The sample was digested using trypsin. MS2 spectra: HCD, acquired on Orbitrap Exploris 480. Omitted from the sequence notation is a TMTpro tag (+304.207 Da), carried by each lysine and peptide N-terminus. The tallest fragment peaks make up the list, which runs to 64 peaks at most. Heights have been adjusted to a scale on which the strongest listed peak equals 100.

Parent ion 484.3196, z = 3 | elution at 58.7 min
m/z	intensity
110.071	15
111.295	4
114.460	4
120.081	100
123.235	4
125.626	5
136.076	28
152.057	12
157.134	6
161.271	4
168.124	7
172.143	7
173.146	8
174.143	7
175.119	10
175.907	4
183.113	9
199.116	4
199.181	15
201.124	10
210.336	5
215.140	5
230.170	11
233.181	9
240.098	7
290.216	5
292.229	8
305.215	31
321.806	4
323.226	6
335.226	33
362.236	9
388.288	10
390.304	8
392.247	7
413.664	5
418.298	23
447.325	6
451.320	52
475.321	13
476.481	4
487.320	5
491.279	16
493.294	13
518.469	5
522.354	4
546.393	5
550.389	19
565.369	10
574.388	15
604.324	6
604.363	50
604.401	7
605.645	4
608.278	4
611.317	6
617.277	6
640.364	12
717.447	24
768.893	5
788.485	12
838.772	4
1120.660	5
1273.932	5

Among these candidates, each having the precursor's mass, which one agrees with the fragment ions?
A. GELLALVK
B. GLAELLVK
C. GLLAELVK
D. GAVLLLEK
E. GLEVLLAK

A, GELLALVK.

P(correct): 99%
Assigned peaks: 451.320: y1 | 550.389: y2 | 362.236: b1 | 491.279: b2 | 604.363: b3 | 717.447: b4 | 788.485: b5 | 305.215: whole tag